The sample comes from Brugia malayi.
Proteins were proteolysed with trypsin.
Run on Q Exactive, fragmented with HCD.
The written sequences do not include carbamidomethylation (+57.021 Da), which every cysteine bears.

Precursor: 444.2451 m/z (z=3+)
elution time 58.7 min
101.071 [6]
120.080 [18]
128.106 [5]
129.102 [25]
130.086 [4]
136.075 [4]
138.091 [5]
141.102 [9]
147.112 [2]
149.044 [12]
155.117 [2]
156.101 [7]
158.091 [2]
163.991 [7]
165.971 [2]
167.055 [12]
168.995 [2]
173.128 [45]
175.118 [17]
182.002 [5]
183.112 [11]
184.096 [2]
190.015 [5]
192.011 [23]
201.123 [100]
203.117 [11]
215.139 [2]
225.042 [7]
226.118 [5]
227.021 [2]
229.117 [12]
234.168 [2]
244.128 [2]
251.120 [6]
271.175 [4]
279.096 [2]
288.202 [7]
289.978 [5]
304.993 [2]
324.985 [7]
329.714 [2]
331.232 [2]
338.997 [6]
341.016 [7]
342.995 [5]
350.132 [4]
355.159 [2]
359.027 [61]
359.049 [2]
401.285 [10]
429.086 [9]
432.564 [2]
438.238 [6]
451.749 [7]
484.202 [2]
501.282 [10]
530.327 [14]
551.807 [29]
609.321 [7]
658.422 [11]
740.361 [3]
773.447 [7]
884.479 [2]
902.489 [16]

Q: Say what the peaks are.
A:
ion	m/z
y(1) +R	175.12
y(2) +L	288.20
y(3) +I	401.29
y(4) +E	530.33
y(5) +K	658.42
y(5)++	329.71
y(6) +D	773.45
y(7) +E	902.49
y(7)++	451.75
y(8)++ +V	501.28
y(9)++ +T	551.81
b(2) +DL	229.12
y(1)-NH3	158.09
y(2)-NH3	271.18
y(7)-H2O	884.48
a(2)	201.12
precursor-H2O+++	438.24
int LT	215.14
int DK	244.13

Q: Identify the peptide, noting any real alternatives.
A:
1. DLTVEDKEILR - firm

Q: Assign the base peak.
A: At m/z 201.123: a(2), corresponding to the first 2 residues (DL), charge 1+, minus CO.

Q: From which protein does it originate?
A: Fatty-acid and retinol-binding protein 1 (far-1, Q93142), residues 44 to 54 (not unique: other genes encoding it, 1).